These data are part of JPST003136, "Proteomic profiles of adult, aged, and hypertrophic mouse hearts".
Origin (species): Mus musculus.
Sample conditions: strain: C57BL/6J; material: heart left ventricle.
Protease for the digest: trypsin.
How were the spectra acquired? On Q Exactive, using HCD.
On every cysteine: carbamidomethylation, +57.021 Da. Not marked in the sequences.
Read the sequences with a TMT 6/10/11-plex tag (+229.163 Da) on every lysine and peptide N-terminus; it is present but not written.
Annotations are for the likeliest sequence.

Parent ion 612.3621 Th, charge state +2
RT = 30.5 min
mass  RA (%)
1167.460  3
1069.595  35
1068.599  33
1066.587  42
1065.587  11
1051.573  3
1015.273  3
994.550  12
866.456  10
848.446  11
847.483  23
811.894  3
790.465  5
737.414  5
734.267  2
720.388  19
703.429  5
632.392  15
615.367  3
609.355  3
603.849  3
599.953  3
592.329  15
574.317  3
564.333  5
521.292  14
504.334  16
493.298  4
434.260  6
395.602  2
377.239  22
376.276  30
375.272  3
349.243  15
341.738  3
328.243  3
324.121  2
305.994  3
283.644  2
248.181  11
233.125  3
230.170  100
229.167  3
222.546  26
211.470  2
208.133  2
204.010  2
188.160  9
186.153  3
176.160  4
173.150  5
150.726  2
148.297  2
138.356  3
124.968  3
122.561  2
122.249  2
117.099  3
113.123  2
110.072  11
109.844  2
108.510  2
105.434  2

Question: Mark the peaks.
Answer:
376.276: y1 +K
504.334: y2 +Q
632.392: y3 +Q
703.429: y4 +A
790.465: y5 +S
847.483: y6 +G
377.239: b1 +F
434.260: b2 +G
521.292: b3 +S
592.329: b4 +A
720.388: b5 +Q
848.446: b6 +Q
615.367: y3-NH3
574.317: b4-H2O
349.243: a1
493.298: a3
564.333: a4
603.849: precursor-NH3++
230.170: tag ion

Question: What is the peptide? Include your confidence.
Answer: {"FGSAQQK": "99%"}

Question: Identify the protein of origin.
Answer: Short-chain specific acyl-CoA dehydrogenase, mitochondrial (Acads, Q07417), residues 130 to 136.

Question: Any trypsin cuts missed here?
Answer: No missed cleavages.

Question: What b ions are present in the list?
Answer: b1, b2, b3, b4, b5 and b6.